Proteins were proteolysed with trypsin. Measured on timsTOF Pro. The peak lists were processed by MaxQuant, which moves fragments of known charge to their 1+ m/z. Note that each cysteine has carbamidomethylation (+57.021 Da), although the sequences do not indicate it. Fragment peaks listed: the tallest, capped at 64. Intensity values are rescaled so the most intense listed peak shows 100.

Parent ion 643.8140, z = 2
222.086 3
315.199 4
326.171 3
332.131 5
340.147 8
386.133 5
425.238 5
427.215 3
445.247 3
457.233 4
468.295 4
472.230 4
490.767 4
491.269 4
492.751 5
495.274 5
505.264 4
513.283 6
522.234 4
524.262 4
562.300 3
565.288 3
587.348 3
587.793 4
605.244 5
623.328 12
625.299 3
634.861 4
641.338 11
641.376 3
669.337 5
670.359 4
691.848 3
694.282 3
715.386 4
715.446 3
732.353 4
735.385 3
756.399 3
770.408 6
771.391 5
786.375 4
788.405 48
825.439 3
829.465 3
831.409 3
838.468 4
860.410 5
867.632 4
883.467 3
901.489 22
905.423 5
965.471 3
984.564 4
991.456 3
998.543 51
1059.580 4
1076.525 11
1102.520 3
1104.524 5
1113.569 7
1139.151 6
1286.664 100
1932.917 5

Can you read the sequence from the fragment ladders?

Converting the precursor at m/z 643.8140 (2+) to neutral mass gives 1285.613 Da.

y series, C-terminal residue first, counted from water plus a proton (19.018):
y? 513.283: +494.265 = an unread stretch
y? 641.338: +128.055 = Q
y? 788.405: +147.067 = F
y? 901.489: +113.084 = L/I
y? 998.543: +97.054 = P
y? 1113.569: +115.026 = D
What is left from the last y ion to MH+: 173.05 = M with the terminal +42.01

Partial sequence: (ac)-MDPLFQ<494.265>. Any L could be I.

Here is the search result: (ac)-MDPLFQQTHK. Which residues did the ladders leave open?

- QTHK: calculated 494.260, observed 494.265
Peptide mass: 1285.613 Da (calculated).

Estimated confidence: 99%
Peaks accounted for: {"326.171": "int(DPL)", "490.767": "y8-H2O 2+", "491.269": "y8-H2O 2+ isotope", "513.283": "y4", "623.328": "y5-H2O", "641.338": "y5", "788.405": "y6", "901.489": "y7", "998.543": "y8", "1113.569": "y9"}